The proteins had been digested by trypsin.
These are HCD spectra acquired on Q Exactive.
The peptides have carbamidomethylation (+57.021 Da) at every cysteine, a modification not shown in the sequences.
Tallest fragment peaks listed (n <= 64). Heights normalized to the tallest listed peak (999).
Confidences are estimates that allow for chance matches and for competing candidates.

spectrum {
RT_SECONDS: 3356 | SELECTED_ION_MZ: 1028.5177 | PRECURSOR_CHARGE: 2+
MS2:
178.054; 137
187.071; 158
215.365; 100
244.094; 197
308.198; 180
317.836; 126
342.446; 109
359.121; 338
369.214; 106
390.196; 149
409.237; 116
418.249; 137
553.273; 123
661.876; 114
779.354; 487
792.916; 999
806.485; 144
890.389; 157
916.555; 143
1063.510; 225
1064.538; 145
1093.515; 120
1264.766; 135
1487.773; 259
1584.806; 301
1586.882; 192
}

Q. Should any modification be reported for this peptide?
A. The answer is no.

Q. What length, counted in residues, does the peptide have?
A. Peptide length = 19 residues.

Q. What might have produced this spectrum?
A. DAGDLPPITIGVQPEYQDK, probability 0.99

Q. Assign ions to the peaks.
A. 792.92 -> y_14^2+, 779.35 -> y_6, 359.12 -> b_4, 1584.81 -> y_14, 1487.77 -> y_13, 1063.51 -> y_9, 244.09 -> b_3, 308.20 -> internal LPP, 187.07 -> b_2, 890.39 -> y_7-NH3, 390.20 -> y_3, 553.27 -> y_4

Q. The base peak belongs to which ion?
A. The ion y_14^2+ accounts for m/z 792.916: the last 14 residues (PPITIGVQPEYQDK), charge 2+.